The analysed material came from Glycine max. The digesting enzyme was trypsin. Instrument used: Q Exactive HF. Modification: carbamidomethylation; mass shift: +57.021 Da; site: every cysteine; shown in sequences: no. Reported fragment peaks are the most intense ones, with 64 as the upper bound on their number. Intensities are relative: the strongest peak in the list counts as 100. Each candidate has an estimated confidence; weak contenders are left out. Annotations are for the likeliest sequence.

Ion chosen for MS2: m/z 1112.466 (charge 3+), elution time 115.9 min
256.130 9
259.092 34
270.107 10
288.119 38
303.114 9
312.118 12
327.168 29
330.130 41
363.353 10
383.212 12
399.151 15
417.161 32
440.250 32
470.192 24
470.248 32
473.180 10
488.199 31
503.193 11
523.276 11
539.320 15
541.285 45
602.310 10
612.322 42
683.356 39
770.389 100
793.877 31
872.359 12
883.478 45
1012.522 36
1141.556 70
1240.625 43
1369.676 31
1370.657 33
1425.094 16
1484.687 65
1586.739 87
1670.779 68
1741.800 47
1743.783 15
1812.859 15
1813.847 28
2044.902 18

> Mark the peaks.
y8 = 770.389, y11 = 1141.556, y15 = 1670.779, y14 = 1484.687, y16 = 1741.800, y5 = 541.285, y9 = 883.478, y12 = 1240.625, y6 = 612.322, int AEE = 330.130, y7 = 683.356, b3 = 288.119, y10 = 1012.522, int EE = 259.092, y4 = 470.248, b4 = 417.161, y13 = 1369.676, b5 = 488.199, y17 M+1 = 1813.847, b5-H2O = 470.192, b4-H2O = 399.151, y17 = 1812.859, y3 = 383.212, int AEE-H2O = 312.118, y5-H2O = 523.276, b3-H2O = 270.107, int CAA = 303.114

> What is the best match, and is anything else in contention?
- SAEEACSGAGGDAECAAAWDEVEELSAAASHAR 99%

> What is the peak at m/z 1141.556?
You are looking at y11 at m/z 1141.556, which corresponds to the last 11 residues (EELSAAASHAR), charge 1+.

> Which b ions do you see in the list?
b3, b4 and b5.

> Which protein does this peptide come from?
CP12 domain-containing protein (LOC100812118, A0A0R0KX70), residues 69 to 101.